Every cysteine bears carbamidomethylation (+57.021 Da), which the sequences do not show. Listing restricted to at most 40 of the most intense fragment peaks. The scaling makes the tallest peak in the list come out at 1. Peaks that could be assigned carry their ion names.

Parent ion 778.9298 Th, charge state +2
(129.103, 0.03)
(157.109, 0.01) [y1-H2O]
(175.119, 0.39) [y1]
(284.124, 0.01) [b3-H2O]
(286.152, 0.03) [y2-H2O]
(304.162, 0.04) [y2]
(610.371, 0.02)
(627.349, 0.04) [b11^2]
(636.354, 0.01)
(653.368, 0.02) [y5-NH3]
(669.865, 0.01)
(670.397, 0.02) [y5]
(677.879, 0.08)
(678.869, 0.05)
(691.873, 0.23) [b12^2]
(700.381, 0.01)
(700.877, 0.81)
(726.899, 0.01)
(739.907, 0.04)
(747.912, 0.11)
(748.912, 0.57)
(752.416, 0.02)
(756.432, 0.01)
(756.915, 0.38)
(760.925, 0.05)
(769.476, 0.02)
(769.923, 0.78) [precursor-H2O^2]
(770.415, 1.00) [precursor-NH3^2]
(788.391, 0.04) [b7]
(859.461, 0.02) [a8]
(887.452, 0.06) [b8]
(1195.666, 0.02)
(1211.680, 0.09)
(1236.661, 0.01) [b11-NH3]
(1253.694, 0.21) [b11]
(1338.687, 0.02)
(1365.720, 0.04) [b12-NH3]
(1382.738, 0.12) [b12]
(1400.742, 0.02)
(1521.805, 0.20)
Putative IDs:
1. [+42.0106]-ASTTTQRVPLRER: highly likely, 90%
Modifications: acetylation on the N-terminus; Molecular formula: C64H113N23O22; Error: +1.3 ppm; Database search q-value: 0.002

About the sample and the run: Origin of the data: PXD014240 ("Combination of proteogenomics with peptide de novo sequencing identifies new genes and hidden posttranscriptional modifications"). The sample comes from Sordaria macrospora. Recorded for this sample: strain: R19027 (wild type); genotype: wild type; genome: PRJNA391581; material: mycelium; time: 7 days; medium: BMM liquid medium; method: trypsin digestion, pH 8. Proteolysis was carried out with trypsin.